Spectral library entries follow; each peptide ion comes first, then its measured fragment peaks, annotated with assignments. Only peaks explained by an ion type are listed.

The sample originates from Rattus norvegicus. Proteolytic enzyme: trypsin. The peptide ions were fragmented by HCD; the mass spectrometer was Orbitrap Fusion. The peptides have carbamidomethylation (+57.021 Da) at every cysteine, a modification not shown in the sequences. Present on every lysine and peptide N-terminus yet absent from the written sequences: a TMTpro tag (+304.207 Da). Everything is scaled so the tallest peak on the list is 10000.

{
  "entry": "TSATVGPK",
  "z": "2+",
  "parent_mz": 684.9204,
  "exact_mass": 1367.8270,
  "peak_list": {"155.082": [145, "int GP"], "305.214": [2214, "tag ion"], "378.267": [767, "a1"], "394.255": [195, "y5-18^2"], "406.262": [3102, "b1"], "451.320": [3708, "y1"], "465.299": [340, "a2"], "475.283": [623, "b2-18"], "493.294": [2646, "b2"], "536.336": [787, "a3"], "546.321": [514, "b3-18"], "548.372": [5550, "y2"], "564.331": [2761, "b3"], "587.383": [429, "y3-18"], "605.394": [10000, "y3"], "637.384": [878, "a4"], "647.367": [2140, "b4-18"], "665.378": [5404, "b4"], "704.462": [2403, "y4"], "736.452": [1129, "a5"], "746.436": [2403, "b5-18"], "764.447": [3638, "b5"], "793.470": [163, "a6"], "803.455": [152, "b6-18"], "805.510": [976, "y5"], "821.468": [2328, "b6"], "858.536": [149, "y6-18"], "876.548": [356, "y6"], "945.569": [140, "y7-18"], "963.579": [837, "y7"]}
}
Match confidence: secure

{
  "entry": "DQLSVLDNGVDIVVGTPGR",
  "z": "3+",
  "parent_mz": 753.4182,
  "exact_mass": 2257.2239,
  "peak_list": {"155.082": [909, "int PG"], "158.093": [1144, "y1-17"], "159.113": [754, "int SV-28"], "171.113": [1107, "int TP-28"], "172.072": [1459, "int NG"], "175.119": [4346, "y1"], "183.113": [834, "int LS-18"], "185.165": [979, "int VL-28"], "187.108": [815, "int SV"], "199.108": [832, "int TP"], "201.124": [2240, "int LS"], "213.160": [973, "int VL"], "215.114": [867, "y2-17"], "229.119": [2437, "int LD"], "230.078": [1366, "int DN"], "272.124": [1007, "int GVD"], "287.099": [2146, "int DNG"], "305.215": [1732, "tag ion"], "312.167": [7705, "y3-17"], "328.187": [1554, "int VLD"], "329.194": [7100, "y3"], "386.168": [1069, "int DNGV"], "400.183": [1088, "int LDNG"], "420.242": [6094, "b1"], "430.242": [1682, "y4"], "469.253": [1556, "y5-18"], "487.263": [7422, "y5"], "520.307": [857, "a2"], "548.301": [8721, "b2"], "586.332": [7041, "y6"], "633.391": [1833, "a3"], "661.386": [5981, "b3"], "685.401": [5088, "y7"], "720.423": [1177, "a4"], "730.407": [10000, "b4-18"], "748.418": [9561, "b4"], "798.485": [3662, "y8"], "819.490": [1553, "a5"], "829.475": [4128, "b5-18"], "847.485": [6968, "b5"], "913.513": [5981, "y9"], "960.572": [2239, "b6"], "1069.602": [1038, "y11"], "1075.598": [1713, "b7"]}
}
Match confidence: secure